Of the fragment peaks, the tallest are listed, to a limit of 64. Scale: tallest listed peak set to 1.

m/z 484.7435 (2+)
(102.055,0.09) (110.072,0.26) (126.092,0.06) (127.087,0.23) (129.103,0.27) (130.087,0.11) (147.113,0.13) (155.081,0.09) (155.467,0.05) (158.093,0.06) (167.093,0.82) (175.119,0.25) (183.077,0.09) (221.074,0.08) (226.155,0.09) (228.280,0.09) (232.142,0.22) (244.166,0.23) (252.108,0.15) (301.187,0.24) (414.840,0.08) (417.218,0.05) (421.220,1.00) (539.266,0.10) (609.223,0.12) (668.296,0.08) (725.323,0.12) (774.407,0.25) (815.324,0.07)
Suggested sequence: H(cam)GSTVEGPK, favoured; else (cam)-HGSTVEGPK, outside chance
These differ only in where the modification sits.
Protein match: 3DE-3beta-reductase (101735876, A0A1B2G267); Location: 237-245; Organism: Bombyx mori; Observed mass: 967.472 Da
Peak annotations (top candidate): 102.055 = immonium E | 110.072 = immonium H | 127.087 = int. GP-CO | 129.103 = y1-H2O | 130.087 = y1-NH3 | 147.113 = y1 | 155.081 = int. GP | 167.093 = a1 | 226.155 = y2-H2O | 244.166 = y2 | 252.108 = b2 | 301.187 = y3 | 539.266 = b5 | 668.296 = b6 | 725.323 = b7 | 774.407 = y8

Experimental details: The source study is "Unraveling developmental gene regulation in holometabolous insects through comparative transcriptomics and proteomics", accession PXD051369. The sample under study is from Bombyx mori. Proteolytic enzyme: trypsin. Mass spectrometer: Orbitrap Exploris 480. Fragmentation method: HCD.